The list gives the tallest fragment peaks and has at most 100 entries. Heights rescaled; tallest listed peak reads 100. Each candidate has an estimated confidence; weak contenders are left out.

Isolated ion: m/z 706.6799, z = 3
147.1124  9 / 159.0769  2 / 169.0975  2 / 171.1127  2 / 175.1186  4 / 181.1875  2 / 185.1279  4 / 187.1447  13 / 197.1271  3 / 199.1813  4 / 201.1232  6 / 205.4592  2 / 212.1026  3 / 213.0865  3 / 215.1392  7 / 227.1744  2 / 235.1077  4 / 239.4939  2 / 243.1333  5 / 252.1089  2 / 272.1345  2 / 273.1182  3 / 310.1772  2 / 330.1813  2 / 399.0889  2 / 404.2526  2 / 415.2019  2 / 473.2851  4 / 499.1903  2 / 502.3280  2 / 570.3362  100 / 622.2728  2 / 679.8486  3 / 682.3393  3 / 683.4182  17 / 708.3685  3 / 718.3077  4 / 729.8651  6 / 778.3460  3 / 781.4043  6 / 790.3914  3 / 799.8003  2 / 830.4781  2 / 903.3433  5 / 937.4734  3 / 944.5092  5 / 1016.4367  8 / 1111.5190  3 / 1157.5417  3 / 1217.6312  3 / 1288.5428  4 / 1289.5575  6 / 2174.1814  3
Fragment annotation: [(175.1186, "y1 +R"), (473.2851, "y4 +ANL"), (570.3362, "y5 +P"), (683.4182, "y6 +L"), (830.4781, "y7 +F"), (201.1232, "b2 +IS"), (903.3433, "b7"), (1016.4367, "b8 +L"), (1288.5428, "b11 +SAN"), (718.3077, "b12++ +F"), (159.0769, "int SA"), (169.0975, "int PA"), (273.1182, "int SAN"), (1289.5575, "b11 iso1")]
Sequence: ISYD[+57.0215]HDDLSANFLPANLR
Estimated confidence: very weak
Alternatives: ISYDHD[+57.0215]DLSANFLPANLR [very weak]; ISYDHDD[+57.0215]LSANFLPANLR [very weak]; ISYDH[+57.0215]DDLSANFLPANLR [very weak]
Same sequence; the site is what is uncertain.

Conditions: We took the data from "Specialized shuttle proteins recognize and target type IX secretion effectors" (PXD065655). The sample comes from Flavobacterium johnsoniae. For digestion, trypsin was used. Instrument | Q Exactive Plus. Note that fragments of known charge are reported as if singly charged.